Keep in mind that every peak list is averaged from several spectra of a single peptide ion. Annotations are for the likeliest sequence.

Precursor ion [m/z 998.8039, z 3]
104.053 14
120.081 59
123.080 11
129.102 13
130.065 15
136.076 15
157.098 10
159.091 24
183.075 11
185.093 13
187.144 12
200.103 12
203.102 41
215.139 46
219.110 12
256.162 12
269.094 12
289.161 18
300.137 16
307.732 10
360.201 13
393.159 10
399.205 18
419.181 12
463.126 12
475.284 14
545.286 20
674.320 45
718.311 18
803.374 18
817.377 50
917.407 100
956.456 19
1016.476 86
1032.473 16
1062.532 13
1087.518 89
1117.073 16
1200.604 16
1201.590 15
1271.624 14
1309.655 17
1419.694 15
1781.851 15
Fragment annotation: 289.161 (y3 +GGR) | 360.201 (y4 +A) | 545.286 (y6 +NA) | 674.320 (y7 +E) | 803.374 (y8 +E) | 917.407 (y9 +N) | 1016.476 (y10 +V) | 1087.518 (y11 +A) | 1200.604 (y12 +L) | 1271.624 (y13 +A) | 203.102 (b2 +TT) | 419.181 (b4 +TD) | 718.311 (b7 +PMA) | 817.377 (b8 +V) | 185.093 (b2-H2O) | 200.103 (AAG internal) | 219.110 (FA internal) | 256.162 (ALA internal) | 300.137 (PMA internal) | 399.205 (PMAV internal) | 104.053 (M immonium) | 120.081 (F immonium) | 159.091 (W immonium) | 1201.590 (y12 iso1)
Interpretation: TTTDPMAVVDWIN[+0.9840]MFALAVNEENAAGGR
Reliability: 99%
Modifications: deamidation on N13; Calculated mass: 2993.3899 Da; Intensity explained: 71%; Bond coverage: 14 of 27; Protein's organism: Escherichia coli; Order not shown by the fragments: T3-D4, P5-A7, V9-F15, N23-A24, G26-R28

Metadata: Sample species: Escherichia coli. These are HCD spectra.